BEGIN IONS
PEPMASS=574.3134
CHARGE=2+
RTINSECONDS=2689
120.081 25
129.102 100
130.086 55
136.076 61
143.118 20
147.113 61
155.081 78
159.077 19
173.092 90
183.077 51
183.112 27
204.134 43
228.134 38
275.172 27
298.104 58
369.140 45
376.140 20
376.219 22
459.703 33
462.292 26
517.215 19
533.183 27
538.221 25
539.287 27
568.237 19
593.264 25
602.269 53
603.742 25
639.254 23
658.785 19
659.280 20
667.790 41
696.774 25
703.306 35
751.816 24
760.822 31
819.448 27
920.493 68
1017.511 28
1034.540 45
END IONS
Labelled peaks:
| m/z | ion |
|---|---|
| 129.102 | y1-H2O |
| 130.086 | y1-NH3 |
| 147.113 | y1 |
| 228.134 | b2 |
| 462.292 | y4 |
| 819.448 | y7 |
| 920.493 | y8 |
| 1017.511 | y9-NH3 |
| 1034.540 | y9 |
Best hit: INTDEITTLK (firm, 99%)
Modifications: none | Molecular formula: C49H86N12O19 | Monoisotopic mass: 1146.6132 Da | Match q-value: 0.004 | Source protein: Apolipoprotein A-I (LOC127362115, A0A8P4GDQ8) | Residues: 226-235 | Taxon: Dicentrarchus labrax | Precursor neutral mass: 1146.612 Da | Peptide ends: one end was not made by the enzyme | Stretches of unproven order: D4-I6, T7-L9

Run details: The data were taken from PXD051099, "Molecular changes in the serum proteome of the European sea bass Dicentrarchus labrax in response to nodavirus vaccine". Derived from Dicentrarchus labrax. Conditions of this sample: material: blood serum. Peptides were generated by digestion with trypsin. Analysis was carried out on Orbitrap Exploris 480.